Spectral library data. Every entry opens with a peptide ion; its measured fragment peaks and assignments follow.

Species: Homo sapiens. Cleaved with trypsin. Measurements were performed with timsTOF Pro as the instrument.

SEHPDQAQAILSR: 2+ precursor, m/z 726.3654
  336.132,"237" "b3-H2O"
  341.149,"60" "internal PDQ"
  354.144,"416" "b3"
  488.327,"47" "y4"
  549.798,"163" "y10²⁺"
  559.353,"112" "y5"
  560.748,"51"
  566.225,"100" "b5"
  567.266,"38"
  575.770,"48"
  609.326,"207" "y11-H2O²⁺"
  611.282,"44" "internal PDQAQA"
  618.329,"525" "y11²⁺"
  636.292,"67"
  652.335,"51"
  653.300,"52"
  666.284,"39" "a6"
  687.413,"88" "y6"
  694.280,"49" "b6"
  695.342,"46"
  699.851,"70"
  711.870,"64"
  712.334,"48"
  717.366,"45" "parent-H2O²⁺"
  717.855,"107" "parent-NH3²⁺"
  717.883,"36"
  718.373,"64"
  718.830,"37"
  758.453,"212" "y7"
  801.344,"50"
  866.415,"40"
  867.371,"49"
  886.510,"225" "y8"
  893.377,"62" "b8"
  982.424,"46"
  985.489,"47"
  1001.536,"143" "y9"
  1047.555,"45"
  1080.575,"39" "y10-H2O"
  1098.586,"1000" "y10"
Estimated probability: 99%

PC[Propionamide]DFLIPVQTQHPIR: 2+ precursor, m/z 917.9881
  282.112,"48"
  286.176,"24"
  385.256,"70" "y3"
  387.133,"252" "b3"
  404.170,"29"
  411.260,"41"
  500.260,"24"
  506.211,"75"
  522.237,"37"
  522.308,"20"
  534.203,"328" "b4"
  542.266,"31"
  550.233,"22" "internal C[Propionamide]DFL"
  619.292,"217" "a5"
  629.277,"36" "b5-H2O"
  647.284,"674" "b5"
  650.283,"41"
  663.320,"26"
  691.347,"21" "internal PVQTQH"
  732.375,"137" "a6"
  733.402,"25" "y6-H2O"
  742.353,"23" "b6-H2O"
  743.359,"23"
  751.416,"31" "y6"
  752.427,"34"
  760.369,"511" "b6"
  857.420,"27" "b7"
  869.457,"22" "y14²⁺"
  879.481,"108" "y7"
  901.500,"22"
  909.461,"36"
  979.562,"22"
  1058.589,"32"
  1075.599,"1000" "y9"
  1185.457,"21"
  1188.682,"216" "y10"
  1301.746,"20"
  1301.778,"23" "y11"
  1448.848,"26" "y12"
  1563.870,"42" "y13"
Estimated probability: 99%